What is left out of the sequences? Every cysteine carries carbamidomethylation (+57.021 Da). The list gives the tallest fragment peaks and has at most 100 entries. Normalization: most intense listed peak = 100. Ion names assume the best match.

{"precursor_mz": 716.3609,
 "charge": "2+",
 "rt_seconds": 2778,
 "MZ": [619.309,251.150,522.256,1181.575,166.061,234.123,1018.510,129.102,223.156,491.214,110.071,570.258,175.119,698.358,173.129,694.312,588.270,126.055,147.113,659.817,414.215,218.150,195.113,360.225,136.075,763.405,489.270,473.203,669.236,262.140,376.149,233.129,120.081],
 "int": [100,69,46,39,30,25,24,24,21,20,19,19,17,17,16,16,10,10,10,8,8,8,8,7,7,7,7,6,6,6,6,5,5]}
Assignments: {"y1 +K": 147.113, "y2 +A": 218.150, "y4 +AA": 360.225, "y5 +E": 489.270, "y10": 1018.510, "y11 +Y": 1181.575, "y12²⁺ +H": 659.817, "b2 +LH": 251.150, "b3 +Y": 414.215, "y1-H2O": 129.102, "a2": 223.156, "Imm-H": 110.071, "Imm-Y": 136.075}
Ranking:
1. LHYTDEAIEAAAK	99%
PTMs: none
Elemental formula: C63H98N16O22
Theoretical neutral mass: 1430.7042 Da
Intensity explained: 40%
Cleavages seen: 7 of 12
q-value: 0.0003
Taxon: Solanum lycopersicum
Measured neutral mass: 1430.707 Da

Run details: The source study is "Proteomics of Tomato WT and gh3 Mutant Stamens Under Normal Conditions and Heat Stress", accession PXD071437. The origin of the sample is Solanum lycopersicum. Sample details: strain: Micro-Tom; material: stamens from 10 mm floral buds. enzyme=trypsin. The instrument in this experiment was Q Exactive.